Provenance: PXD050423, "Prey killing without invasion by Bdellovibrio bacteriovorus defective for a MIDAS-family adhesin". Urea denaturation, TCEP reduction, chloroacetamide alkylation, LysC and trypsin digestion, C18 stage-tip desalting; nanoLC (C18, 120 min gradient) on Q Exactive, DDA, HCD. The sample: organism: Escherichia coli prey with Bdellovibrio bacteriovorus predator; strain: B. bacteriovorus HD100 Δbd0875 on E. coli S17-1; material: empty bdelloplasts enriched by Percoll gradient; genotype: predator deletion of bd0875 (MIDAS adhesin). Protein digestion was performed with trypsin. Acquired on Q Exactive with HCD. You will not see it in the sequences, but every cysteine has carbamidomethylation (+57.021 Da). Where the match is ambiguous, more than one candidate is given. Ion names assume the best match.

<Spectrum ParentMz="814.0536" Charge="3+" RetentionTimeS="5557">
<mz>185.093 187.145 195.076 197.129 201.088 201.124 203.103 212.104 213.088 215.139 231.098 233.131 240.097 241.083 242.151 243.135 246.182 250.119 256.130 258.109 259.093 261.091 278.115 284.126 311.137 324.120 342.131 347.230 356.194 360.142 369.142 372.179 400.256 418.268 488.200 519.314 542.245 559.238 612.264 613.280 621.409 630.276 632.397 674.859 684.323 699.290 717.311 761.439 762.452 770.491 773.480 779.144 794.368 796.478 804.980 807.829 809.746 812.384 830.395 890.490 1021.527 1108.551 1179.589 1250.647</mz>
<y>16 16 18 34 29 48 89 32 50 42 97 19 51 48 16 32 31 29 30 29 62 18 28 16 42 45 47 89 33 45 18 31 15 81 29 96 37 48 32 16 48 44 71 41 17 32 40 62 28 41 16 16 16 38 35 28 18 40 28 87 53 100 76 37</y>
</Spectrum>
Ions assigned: 246.182: y2, 347.230: y3, 418.268: y4, 519.314: y5, 632.397: y6, 761.439: y7, 890.490: y8, 1021.527: y9, 1108.551: y10, 1179.589: y11, 1250.647: y12, 231.098: b2, 360.142: b3, 488.200: b4, 559.238: b5, 400.256: y4-H2O, 201.124: y4-NH3++, 213.088: b2-H2O, 342.131: b3-H2O, 203.103: a2, 187.145: IT-CO internal, 197.129: IT-H2O internal, 215.139: IT internal, 240.097: EQ-H2O internal, 241.083: EE-H2O internal, 243.135: Q(deam)I internal, 258.109: EQ internal, 259.093: EE internal, 261.091: ME internal, 372.179: EQ(deam)I internal
What it could be:
- TEEQASSVEQTAASMEQ(deam)ITATVK (confident, 99%)
Mods: deamidation on Q17 | Monoisotopic mass: 2439.1323 Da | Explained intensity: 62% | Backbone bonds with an ion: 15 of 22 | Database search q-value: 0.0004